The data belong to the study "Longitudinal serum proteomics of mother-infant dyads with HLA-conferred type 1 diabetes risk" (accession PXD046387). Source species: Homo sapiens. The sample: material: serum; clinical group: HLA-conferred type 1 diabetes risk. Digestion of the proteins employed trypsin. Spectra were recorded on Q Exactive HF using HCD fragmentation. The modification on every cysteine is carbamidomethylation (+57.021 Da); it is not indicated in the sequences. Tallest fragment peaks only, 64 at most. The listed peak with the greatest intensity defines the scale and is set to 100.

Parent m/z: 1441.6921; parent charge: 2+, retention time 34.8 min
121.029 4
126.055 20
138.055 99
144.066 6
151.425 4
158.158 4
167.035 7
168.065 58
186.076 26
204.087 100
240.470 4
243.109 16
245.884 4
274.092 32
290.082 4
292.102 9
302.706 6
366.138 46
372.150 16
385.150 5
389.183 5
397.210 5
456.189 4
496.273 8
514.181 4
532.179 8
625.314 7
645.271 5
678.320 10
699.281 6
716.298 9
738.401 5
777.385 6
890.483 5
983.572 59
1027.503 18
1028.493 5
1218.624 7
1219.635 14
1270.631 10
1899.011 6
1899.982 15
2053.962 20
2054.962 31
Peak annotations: y6 (678.320); y7 (777.385); y8 (890.483); y11 (1270.631); y18 (2053.962); y18++ (1027.503); b2 (243.109); b3 (372.150); b4 (532.179); b5 (645.271); b6 (716.298); b4-H2O (514.181); b6-NH3 (699.281); y18 iso1 (2054.962)
Best match: NQECIALPENICGIGWHLVGNSCLK (90%)
Modifications: only the fixed ones | Elemental formula: C123H196N36O38S3 | Mass error: +0.8 ppm | Matched intensity: 22% | Backbone bonds with an ion: 10 of 24 | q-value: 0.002 | Source protein: Attractin (ATRN, O75882) | Residues whose order the peaks leave open: N1-Q2, P8-I14, G15-H17, G20-K25